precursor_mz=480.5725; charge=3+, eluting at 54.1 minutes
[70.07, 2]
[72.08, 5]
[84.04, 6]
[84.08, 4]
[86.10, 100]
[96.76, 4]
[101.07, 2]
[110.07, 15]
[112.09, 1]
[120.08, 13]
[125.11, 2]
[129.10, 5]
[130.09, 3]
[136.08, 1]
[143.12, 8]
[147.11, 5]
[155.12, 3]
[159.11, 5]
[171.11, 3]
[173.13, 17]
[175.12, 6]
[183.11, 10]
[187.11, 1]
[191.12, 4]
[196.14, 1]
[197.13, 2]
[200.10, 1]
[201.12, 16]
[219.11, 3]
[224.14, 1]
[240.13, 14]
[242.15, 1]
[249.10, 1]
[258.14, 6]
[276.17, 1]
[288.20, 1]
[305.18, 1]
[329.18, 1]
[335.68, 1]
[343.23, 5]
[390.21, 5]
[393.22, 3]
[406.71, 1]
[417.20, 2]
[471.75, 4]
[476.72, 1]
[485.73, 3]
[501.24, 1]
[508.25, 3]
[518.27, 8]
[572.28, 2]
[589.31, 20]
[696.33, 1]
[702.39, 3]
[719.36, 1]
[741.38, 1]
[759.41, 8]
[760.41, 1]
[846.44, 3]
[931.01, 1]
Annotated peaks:
y1 +R 175.12
y3 +FA 393.22
y4 +D 508.25
y6 +ST 696.33
y7²⁺ +H 417.20
y8²⁺ +H 485.73
y8-H2O²⁺ 476.72
b5-H2O 589.31
a2 201.12
internal-FA-CO 191.12
internal-FA 219.11
internal-LQ 242.15
V immonium 72.08
E-H2O immonium 84.04
L/I immonium 86.10
Q immonium 101.07
H immonium 110.07
R-NH3 immonium 112.09
F immonium 120.08
Peptide matches: {"EVLQHHSTDFAR": "very high, 98%"}
Precursor error: +0.2 ppm
Matched intensity: 58%
Protein: Sorting nexin (TRIADDRAFT_52067, B3RLN7)
Measured neutral mass: 1438.696 Da
Residues whose order the peaks leave open: E1-Q4, S7-T8, F10-A11

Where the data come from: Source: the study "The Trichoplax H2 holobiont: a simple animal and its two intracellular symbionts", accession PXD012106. The sample material stems from Trichoplax sp. H2. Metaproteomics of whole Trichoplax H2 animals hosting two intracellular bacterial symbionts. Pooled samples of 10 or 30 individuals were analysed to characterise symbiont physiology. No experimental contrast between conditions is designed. Sample conditions: material: whole animals. Proteolytic enzyme: trypsin. Mass spectrometer Q Exactive, fragmentation HCD.